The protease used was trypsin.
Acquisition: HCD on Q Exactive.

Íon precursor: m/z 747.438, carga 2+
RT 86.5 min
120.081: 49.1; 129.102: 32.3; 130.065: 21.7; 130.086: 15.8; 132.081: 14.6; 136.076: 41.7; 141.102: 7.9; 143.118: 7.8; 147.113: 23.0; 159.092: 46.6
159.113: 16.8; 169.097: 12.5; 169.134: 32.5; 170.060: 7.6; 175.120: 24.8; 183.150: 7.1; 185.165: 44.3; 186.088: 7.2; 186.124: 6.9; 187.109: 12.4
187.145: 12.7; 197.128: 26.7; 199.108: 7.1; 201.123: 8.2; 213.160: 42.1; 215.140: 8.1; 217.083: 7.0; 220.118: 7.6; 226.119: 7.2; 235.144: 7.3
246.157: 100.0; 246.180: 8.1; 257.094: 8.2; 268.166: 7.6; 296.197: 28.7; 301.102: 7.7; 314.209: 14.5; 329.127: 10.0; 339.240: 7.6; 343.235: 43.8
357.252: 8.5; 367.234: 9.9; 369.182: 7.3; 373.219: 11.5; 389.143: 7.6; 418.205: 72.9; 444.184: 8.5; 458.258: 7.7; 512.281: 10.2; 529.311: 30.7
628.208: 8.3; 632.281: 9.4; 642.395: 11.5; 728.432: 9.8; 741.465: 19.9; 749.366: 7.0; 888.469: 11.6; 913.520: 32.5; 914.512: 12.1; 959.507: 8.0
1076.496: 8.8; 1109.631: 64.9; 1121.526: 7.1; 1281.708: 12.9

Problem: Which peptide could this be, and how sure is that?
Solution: VITAPVGDVLPGVTR
Match confidence: confident

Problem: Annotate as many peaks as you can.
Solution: 175.120 y1 | 185.165 a2 | 213.160 b2 | 268.166 internal APV | 296.197 b3-H2O | 314.209 b3 | 367.234 b4-H2O | 512.281 y5-NH3 | 529.311 y5 | 642.395 y6 | 741.465 y7 | 913.520 y9 | 1109.631 y11 | 1281.708 y13

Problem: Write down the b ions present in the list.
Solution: b2 and b3.

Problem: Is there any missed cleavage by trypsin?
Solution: Missed sites: 0.

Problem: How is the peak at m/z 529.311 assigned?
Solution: mz=529.311; ion=y5; description=the last 5 residues (PGVTR), charge 1+

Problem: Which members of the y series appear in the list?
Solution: y1, y5, y6, y7, y9, y11 and y13.